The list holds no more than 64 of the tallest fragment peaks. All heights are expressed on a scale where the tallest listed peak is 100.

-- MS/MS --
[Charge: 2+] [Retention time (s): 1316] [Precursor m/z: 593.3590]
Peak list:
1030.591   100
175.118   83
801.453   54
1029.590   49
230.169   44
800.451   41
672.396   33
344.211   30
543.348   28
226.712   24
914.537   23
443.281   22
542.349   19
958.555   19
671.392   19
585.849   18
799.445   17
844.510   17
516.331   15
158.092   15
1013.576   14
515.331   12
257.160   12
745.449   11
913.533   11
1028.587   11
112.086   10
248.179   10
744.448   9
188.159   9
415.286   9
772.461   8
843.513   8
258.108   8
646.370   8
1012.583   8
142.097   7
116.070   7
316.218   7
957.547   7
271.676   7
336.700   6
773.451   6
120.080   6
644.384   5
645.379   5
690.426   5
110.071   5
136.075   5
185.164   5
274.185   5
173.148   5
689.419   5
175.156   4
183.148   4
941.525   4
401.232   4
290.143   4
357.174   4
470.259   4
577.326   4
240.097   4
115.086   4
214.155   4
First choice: [+229.1629]-NVVEQLVR
Probability: 99%
Modifications: a TMT 6/10/11-plex tag on the N-terminus | Calculated mass: 1184.7080 Da | Share of listed intensity explained: 33% | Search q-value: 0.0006
Annotation: 175.118 is y1; 274.185 is y2; 515.331 is y4; 644.384 is y5; 344.211 is b1; 443.281 is b2; 542.349 is b3; 671.392 is b4; 799.445 is b5; 158.092 is y1-NH3; 257.160 is y2-NH3; 316.218 is a1; 415.286 is a2; 357.174 is int. VEQ; 470.259 is int. VEQL; 112.086 is imm R-NH3; 230.169 is intact tag

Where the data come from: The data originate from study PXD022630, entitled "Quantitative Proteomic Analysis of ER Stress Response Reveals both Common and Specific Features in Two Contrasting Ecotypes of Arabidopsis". Derived from Arabidopsis thaliana. Experimental condition: material: whole seedlings. Peptides were produced with trypsin as the protease. Instrument and fragmentation method: Q Exactive, HCD.